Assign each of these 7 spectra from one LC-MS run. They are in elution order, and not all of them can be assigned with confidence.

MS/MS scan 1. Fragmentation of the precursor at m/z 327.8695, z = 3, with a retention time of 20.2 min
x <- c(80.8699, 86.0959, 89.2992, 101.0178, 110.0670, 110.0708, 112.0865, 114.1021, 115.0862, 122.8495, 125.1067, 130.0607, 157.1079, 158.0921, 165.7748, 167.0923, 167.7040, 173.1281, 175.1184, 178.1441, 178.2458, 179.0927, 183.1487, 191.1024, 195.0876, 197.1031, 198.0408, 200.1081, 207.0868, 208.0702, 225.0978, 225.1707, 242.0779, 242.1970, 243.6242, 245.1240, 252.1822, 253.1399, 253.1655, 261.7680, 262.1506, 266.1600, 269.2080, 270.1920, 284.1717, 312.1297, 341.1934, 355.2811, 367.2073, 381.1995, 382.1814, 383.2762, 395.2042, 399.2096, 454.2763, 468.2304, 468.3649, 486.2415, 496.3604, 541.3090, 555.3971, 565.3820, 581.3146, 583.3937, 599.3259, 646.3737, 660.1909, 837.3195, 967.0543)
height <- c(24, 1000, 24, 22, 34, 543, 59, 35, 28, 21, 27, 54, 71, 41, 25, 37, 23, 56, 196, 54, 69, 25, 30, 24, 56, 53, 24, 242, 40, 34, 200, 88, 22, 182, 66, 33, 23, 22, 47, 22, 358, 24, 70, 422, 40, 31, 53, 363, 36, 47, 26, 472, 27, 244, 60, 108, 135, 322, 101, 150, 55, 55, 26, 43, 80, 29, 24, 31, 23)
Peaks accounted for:
- 86.0959: Imm-L/I
- 110.0708: Imm-H
- 383.2762: b3
- 270.1920: b2
- 355.2811: a3
- 262.1506: y2
- 486.2415: y4
- 399.2096: y3
- 200.1081: y3^2+
- 225.0978: internal-SH
- 175.1184: y1
- 242.1970: a2
- 468.3649: a4
- 468.2304: y4-H2O
- 496.3604: b4
- 599.3259: y5
- 157.1079: y1-H2O
- 243.6242: y4^2+
- 112.0865: Imm-R-NH3
- 565.3820: b5-H2O
- 555.3971: a5
- 197.1031: internal-SH-CO
- 253.1655: b2-NH3
- 381.1995: y3-H2O
- 583.3937: b5
- 158.0921: y1-NH3
- 207.0868: internal-SH-H2O
- 245.1240: y2-NH3
- 312.1297: internal-SHS
- 581.3146: y5-H2O
- 382.1814: y3-NH3
- 191.1024: y3-H2O^2+
- 252.1822: b2-H2O
Plausible peptides:
1) RIILSHSR: confident
Modifications: none | Theoretical neutral mass: 980.5879 Da | Matched intensity: 80% | Observed mass: 980.587 Da

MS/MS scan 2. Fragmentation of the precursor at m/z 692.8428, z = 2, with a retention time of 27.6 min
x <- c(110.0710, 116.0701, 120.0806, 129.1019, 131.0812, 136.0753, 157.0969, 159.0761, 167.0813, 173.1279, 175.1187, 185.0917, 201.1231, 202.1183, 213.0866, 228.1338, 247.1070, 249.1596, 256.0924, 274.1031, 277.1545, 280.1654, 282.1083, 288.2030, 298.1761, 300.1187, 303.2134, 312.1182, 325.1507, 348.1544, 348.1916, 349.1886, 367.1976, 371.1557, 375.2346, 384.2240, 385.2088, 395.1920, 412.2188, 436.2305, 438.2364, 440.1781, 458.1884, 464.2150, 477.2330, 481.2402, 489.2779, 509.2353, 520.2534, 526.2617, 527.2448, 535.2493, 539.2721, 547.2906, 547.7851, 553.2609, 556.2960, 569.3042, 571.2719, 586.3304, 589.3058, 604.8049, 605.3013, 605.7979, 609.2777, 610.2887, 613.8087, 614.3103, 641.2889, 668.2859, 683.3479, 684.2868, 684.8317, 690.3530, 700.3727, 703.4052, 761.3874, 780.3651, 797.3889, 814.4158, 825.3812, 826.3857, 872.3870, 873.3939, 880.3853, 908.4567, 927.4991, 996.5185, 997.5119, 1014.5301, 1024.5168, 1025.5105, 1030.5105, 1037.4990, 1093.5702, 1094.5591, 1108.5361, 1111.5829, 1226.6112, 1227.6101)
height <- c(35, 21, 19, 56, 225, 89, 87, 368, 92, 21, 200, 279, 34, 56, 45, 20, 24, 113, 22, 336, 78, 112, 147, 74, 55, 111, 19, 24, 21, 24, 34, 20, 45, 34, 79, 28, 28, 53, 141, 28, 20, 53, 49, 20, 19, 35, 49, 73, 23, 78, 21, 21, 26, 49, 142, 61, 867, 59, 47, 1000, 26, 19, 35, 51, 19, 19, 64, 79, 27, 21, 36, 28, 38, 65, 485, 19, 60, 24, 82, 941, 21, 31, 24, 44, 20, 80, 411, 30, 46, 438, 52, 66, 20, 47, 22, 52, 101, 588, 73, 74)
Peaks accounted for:
- 586.3304: y5
- 814.4158: y7
- 556.2960: y10^2+
- 1111.5829: y10
- 700.3727: y6
- 1014.5301: y9
- 927.4991: y8
- 159.0761: b2
- 274.1031: b3
- 185.0917: internal-PS
- 131.0812: a2
- 175.1187: y1
- 282.1083: internal-DPS-H2O
- 547.7851: y10-NH3^2+
- 412.2188: internal-PSLN
- 280.1654: internal-PSL-H2O
- 300.1187: internal-DPS
- 167.0813: internal-PS-H2O
- 157.0969: internal-PS-CO
- 797.3889: y7-NH3
- 375.2346: y3
- 614.3103: y11^2+ M+1
- 526.2617: internal-PSLNN
- 1227.6101: y11 M+1
- 288.2030: y2
- 1226.6112: y11
- 613.8087: y11^2+
- 553.2609: b6-H2O
- 569.3042: y5-NH3
- 298.1761: internal-PSL
- 440.1781: b5-H2O
- 1094.5591: y10-NH3
- 605.7979: y11-NH3^2+ M+1
- 458.1884: b5
- 489.2779: y4
- 547.2906: y10-H2O^2+
- 571.2719: b6
- 997.5119: y9-NH3
- 213.0866: internal-DP
- 683.3479: y6-NH3
- 605.3013: y11-NH3^2+
- 371.1557: b4
- 201.1231: internal-SL
- 996.5185: y9-H2O
- 256.0924: b3-H2O
- 1093.5702: y10-H2O
- 173.1279: internal-SL-CO
- 668.2859: b7-NH3
- 228.1338: internal-LN
- 604.8049: y11-H2O^2+
Plausible peptides:
1) SADPSLNNPNSIR: confident
Modifications: none | Theoretical neutral mass: 1383.6743 Da | Matched intensity: 82% | Observed mass: 1383.671 Da

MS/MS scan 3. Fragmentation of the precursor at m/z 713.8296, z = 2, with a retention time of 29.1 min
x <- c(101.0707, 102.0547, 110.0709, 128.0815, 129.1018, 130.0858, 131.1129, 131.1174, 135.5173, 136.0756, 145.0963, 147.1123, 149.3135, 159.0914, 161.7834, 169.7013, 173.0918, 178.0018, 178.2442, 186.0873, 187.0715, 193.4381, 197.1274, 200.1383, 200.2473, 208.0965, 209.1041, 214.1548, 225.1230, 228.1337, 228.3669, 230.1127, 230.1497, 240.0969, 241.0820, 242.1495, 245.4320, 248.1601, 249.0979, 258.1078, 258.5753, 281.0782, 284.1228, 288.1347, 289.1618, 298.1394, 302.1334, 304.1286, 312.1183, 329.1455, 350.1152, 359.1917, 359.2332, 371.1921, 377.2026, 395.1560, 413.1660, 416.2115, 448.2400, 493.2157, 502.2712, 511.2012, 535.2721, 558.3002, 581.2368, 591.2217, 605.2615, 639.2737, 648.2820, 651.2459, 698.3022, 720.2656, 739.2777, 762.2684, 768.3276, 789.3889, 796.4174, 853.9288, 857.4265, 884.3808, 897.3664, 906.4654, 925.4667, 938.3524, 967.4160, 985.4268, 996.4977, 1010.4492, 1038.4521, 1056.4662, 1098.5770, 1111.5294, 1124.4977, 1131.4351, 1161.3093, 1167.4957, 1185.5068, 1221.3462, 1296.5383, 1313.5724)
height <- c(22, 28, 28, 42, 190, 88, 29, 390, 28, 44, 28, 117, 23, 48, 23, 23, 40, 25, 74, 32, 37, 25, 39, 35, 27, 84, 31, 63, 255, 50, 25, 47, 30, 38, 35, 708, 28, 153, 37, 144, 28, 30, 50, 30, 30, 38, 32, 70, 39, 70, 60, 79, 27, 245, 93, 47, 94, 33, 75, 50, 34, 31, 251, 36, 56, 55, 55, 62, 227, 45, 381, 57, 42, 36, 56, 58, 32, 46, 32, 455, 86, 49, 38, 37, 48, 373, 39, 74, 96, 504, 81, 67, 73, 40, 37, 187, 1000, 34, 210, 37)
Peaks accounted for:
- 1185.5068: y9
- 242.1495: b2
- 1056.4662: y8
- 985.4268: y7
- 225.1230: b2-NH3
- 371.1921: b3
- 129.1018: y1-H2O
- 1167.4957: y9-H2O
- 147.1123: y1
- 1038.4521: y8-H2O
- 130.0858: y1-NH3
- 214.1548: a2
- 493.2157: y7^2+
- 967.4160: y7-H2O
- 857.4265: b7
- 230.1497: y2-CH4SO
- 102.0547: Imm-E
- 101.0707: a1
Plausible peptides:
1) QLEARVC[Carbamidomethyl]EM[Oxidation]M[Oxidation]K: possible
Observed mass: 1425.645 Da

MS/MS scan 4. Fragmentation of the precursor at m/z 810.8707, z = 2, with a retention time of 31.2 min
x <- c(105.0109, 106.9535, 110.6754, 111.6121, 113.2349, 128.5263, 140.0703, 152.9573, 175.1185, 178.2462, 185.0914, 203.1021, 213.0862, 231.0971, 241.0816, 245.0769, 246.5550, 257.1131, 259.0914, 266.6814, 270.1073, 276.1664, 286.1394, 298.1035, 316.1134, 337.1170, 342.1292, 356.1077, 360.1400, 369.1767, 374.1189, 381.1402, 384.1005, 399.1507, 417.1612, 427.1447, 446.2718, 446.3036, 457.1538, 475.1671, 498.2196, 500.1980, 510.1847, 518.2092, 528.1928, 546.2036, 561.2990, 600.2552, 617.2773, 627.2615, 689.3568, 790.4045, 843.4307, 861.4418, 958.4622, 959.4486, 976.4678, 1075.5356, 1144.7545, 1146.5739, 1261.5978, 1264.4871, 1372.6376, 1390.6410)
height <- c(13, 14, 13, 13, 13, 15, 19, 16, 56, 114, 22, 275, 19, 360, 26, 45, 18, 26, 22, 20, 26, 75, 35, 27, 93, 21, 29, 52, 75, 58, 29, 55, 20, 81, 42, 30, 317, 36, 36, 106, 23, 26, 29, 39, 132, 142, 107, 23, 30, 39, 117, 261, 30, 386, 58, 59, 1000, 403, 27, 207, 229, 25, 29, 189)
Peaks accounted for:
- 976.4678: y9
- 1075.5356: y10
- 861.4418: y8
- 231.0971: b2
- 446.2718: y4
- 203.1021: a2
- 790.4045: y7
- 1261.5978: y12
- 1146.5739: y11
- 1390.6410: y13
- 546.2036: b5
- 528.1928: b5-H2O
- 689.3568: y6
- 561.2990: y5
- 475.1671: b4
- 316.1134: internal-EDA
- 276.1664: y2
- 360.1400: b3
- 959.4486: y9-NH3
- 958.4622: y9-H2O
- 175.1185: y1
- 356.1077: internal-EED-H2O
- 245.0769: internal-ED
- 627.2615: b6-H2O
- 518.2092: a5
- 457.1538: b4-H2O
- 286.1394: internal-DAV
- 843.4307: y8-H2O
- 1372.6376: y13-H2O
- 342.1292: b3-H2O
- 374.1189: internal-EED
- 298.1035: internal-EDA-H2O
- 241.0816: internal-EE-H2O
- 259.0914: internal-EE
- 213.0862: b2-H2O
Plausible peptides:
1) TEEDAVDATQDGLTR: confident
Modifications: none | Theoretical neutral mass: 1619.7275 Da | Matched intensity: 85% | Observed mass: 1619.727 Da

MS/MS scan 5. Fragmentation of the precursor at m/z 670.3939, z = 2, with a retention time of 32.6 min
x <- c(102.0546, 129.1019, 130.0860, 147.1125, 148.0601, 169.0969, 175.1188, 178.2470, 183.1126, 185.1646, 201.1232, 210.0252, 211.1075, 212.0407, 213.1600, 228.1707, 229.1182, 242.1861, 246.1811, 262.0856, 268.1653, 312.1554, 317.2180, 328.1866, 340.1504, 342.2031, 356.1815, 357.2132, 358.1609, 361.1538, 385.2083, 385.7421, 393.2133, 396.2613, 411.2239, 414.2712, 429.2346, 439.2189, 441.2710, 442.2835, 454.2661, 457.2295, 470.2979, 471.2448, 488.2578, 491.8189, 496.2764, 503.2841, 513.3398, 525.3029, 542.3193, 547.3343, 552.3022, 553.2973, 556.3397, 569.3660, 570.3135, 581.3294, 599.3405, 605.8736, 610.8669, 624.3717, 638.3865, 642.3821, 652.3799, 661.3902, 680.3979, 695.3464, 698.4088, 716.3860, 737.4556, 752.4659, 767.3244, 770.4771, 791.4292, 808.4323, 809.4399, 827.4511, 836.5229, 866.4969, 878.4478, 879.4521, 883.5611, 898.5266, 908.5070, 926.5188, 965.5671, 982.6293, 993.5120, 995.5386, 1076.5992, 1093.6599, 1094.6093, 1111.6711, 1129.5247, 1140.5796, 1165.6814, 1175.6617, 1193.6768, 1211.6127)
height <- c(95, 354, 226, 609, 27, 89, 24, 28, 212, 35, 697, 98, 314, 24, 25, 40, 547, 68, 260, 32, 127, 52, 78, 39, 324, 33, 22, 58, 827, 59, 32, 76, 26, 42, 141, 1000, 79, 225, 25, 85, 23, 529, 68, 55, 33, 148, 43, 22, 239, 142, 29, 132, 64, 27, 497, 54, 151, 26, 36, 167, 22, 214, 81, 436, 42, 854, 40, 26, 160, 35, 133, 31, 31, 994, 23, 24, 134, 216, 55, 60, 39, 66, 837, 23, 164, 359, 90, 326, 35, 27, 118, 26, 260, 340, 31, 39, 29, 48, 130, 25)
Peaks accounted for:
- 414.2712: y4
- 770.4771: y7
- 661.3902: prec-H2O^2+
- 883.5611: y8
- 358.1609: b3
- 201.1232: a2
- 147.1125: y1
- 229.1182: b2
- 457.2295: b4
- 556.3397: y10^2+
- 642.3821: y6
- 926.5188: b8
- 129.1019: y1-H2O
- 1111.6711: y10
- 982.6293: y9
- 340.1504: b3-H2O
- 211.1075: b2-H2O
- 246.1811: y2
- 1094.6093: b10
- 513.3398: y5
- 130.0860: y1-NH3
- 439.2189: b4-H2O
- 827.4511: b7
- 624.3717: y6-H2O
- 605.8736: y11^2+
- 908.5070: b8-H2O
- 698.4088: b6
- 570.3135: b5
- 491.8189: y9^2+
- 809.4399: b7-H2O
- 547.3343: y10-H2O^2+
- 1193.6768: b11
- 268.1653: internal-VPA
- 1076.5992: b10-H2O
- 102.0546: a1
- 169.0969: internal-PA
- 442.2835: y8^2+
- 429.2346: a4
- 317.2180: y3
- 385.7421: y7^2+
- 242.1861: internal-IK
- 470.2979: internal-EVIK
- 552.3022: b5-H2O
- 357.2132: internal-KEV
- 1175.6617: b11-H2O
- 396.2613: y4-H2O
- 680.3979: b6-H2O
- 228.1707: y2-H2O
- 328.1866: internal-VEV
- 185.1646: internal-VI-CO
- 342.2031: internal-EVI
- 752.4659: y7-H2O
- 542.3193: a5
- 1165.6814: a11
- 1093.6599: y10-H2O
- 213.1600: internal-VI
- 441.2710: internal-VEVI
- 898.5266: a8
- 454.2661: internal-KEVP
- 503.2841: b9-H2O^2+
Plausible peptides:
1) EVEVIKEVPAVK: confident
Modifications: none | Theoretical neutral mass: 1338.7759 Da | Matched intensity: 87% | Observed mass: 1338.773 Da

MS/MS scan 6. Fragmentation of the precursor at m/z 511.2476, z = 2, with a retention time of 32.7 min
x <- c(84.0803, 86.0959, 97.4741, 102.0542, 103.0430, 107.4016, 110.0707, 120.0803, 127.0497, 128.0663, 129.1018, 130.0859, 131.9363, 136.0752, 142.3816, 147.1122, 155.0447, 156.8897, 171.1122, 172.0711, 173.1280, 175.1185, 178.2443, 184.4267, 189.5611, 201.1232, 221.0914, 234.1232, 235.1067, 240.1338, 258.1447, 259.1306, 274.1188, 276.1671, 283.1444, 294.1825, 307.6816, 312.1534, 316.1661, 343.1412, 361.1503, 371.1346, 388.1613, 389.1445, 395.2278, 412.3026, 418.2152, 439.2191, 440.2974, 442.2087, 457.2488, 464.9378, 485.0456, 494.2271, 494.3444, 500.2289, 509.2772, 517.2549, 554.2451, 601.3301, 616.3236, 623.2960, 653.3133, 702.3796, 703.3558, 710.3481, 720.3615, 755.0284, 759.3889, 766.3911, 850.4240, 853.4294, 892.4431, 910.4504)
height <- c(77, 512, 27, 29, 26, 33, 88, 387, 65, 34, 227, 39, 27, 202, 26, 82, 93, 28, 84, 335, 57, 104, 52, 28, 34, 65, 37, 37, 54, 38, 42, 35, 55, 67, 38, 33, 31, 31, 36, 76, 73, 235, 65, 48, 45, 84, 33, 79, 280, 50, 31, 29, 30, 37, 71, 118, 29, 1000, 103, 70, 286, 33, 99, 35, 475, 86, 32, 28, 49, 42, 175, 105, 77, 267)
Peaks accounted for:
- 517.2549: y4
- 703.3558: y6
- 120.0803: Imm-F
- 172.0711: b2
- 616.3236: y5
- 850.4240: y7
- 500.2289: y4-NH3
- 175.1185: y1
- 155.0447: b2-NH3
- 343.1412: internal-PNM
- 388.1613: b4-H2O
- 235.1067: internal-FS
- 442.2087: internal-VPNM
- 389.1445: b4-NH3
- 259.1306: y4^2+
Plausible peptides:
1) GNFSVPNMR: confident
Modifications: none | Theoretical neutral mass: 1020.4811 Da | Matched intensity: 43% | Observed mass: 1020.481 Da

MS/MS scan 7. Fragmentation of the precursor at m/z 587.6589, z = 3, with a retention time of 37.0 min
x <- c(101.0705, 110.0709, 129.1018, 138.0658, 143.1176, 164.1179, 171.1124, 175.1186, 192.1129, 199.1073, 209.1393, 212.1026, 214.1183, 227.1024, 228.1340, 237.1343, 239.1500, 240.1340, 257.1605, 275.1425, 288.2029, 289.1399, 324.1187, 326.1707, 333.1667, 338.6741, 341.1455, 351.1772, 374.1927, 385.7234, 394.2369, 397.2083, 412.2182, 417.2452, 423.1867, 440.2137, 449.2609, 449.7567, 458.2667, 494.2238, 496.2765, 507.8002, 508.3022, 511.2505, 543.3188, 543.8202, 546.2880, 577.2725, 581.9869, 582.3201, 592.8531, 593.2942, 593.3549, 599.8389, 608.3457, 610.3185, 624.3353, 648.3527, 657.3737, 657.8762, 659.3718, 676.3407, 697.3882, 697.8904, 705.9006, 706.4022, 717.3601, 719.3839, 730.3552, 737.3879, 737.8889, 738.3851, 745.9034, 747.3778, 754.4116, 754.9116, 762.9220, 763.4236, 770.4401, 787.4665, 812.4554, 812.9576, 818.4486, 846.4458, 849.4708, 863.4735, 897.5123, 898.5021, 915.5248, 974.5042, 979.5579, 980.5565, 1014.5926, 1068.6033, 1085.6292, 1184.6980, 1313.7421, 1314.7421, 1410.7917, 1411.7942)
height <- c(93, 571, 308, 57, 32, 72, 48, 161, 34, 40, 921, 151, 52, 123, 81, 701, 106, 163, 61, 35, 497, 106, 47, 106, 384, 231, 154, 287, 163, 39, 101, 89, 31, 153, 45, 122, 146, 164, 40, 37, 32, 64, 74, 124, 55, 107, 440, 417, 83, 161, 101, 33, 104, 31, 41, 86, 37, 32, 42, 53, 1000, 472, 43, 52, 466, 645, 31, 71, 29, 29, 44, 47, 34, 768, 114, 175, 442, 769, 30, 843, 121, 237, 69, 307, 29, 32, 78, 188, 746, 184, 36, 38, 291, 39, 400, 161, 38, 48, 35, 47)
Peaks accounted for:
- 659.3718: y5
- 209.1393: a2
- 787.4665: y6
- 763.4236: y13^2+ M+1
- 747.3778: b7
- 915.5248: y7
- 237.1343: b2
- 706.4022: y12^2+ M+1
- 110.0709: Imm-H
- 288.2029: y2
- 676.3407: b6
- 705.9006: y12^2+
- 762.9220: y13^2+
- 546.2880: y4
- 577.2725: b5
- 1085.6292: y9
- 333.1667: b3-H2O
- 846.4458: b8
- 1014.5926: y8
- 351.1772: b3
- 338.6741: b6^2+
- 898.5021: y7-NH3
- 974.5042: b9
- 754.9116: y13-NH3^2+ M+1
- 449.7567: y7-NH3^2+
- 374.1927: b7^2+
- 1184.6980: y10
- 175.1186: y1
- 582.3201: prec-NH3^3+ M+1
- 341.1455: internal-NPE
- 417.2452: y3
- 212.1026: internal-NP
- 449.2609: y7-H2O^2+
- 227.1024: internal-PE
- 440.2137: internal-VNPE
- 812.4554: y14^2+
- 754.4116: y13-NH3^2+
- 289.1399: b5^2+
- 326.1707: internal-PEV
- 593.3549: y10^2+ M+1
- 592.8531: y10^2+
- 394.2369: y6^2+
- 101.0705: Imm-Q
- 397.2083: internal-PEVA
- 581.9869: prec-NH3^3+
- 228.1340: internal-VQ
- 897.5123: y7-H2O
- 508.3022: y8^2+ M+1
- 719.3839: a7
- 818.4486: a8
- 507.8002: y8^2+
- 257.1605: internal-QK
- 543.3188: y9^2+
- 657.8762: y11^2+ M+1
- 697.8904: y12-NH3^2+ M+1
- 214.1183: internal-VN
- 1314.7421: y11 M+1
- 171.1124: internal-VA
- 738.3851: b13^2+ M+2
- 1411.7942: y12 M+1
- 737.8889: b13^2+ M+1
- 697.3882: y12-NH3^2+
- 657.3737: y11^2+
- 608.3457: b11^2+
- 458.2667: y7^2+
- 199.1073: internal-PE-CO
- 1068.6033: y9-NH3
- 385.7234: y6-NH3^2+
- 1313.7421: y11
- 624.3353: internal-PEVAVQ
- 1410.7917: y12
- 143.1176: internal-VA-CO
- 496.2765: internal-PEVAV
- 770.4401: y6-NH3
- 737.3879: b13^2+
- 730.3552: b7-NH3
Plausible peptides:
1) HVNPEVAVQKLEELR: confident
Modifications: none | Theoretical neutral mass: 1759.9581 Da | Matched intensity: 90% | Observed mass: 1759.955 Da

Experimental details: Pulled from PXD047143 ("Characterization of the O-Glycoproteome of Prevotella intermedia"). Organism of origin: Prevotella intermedia ATCC 25611 = DSM 20706. Prevotella intermedia was fractionated into membrane, soluble, detergent-extracted inner membrane and outer membrane vesicle samples to characterise its O-glycoproteome. Some membrane and vesicle samples were partially deglycosylated with trifluoromethanesulfonic acid. Proteins were separated by SDS-PAGE into 12 gel segments, digested and analysed by LC-MS/MS. Sample details: strain: ATCC 25611. The protease here was trypsin. Spectrometer: Orbitrap Fusion Lumos.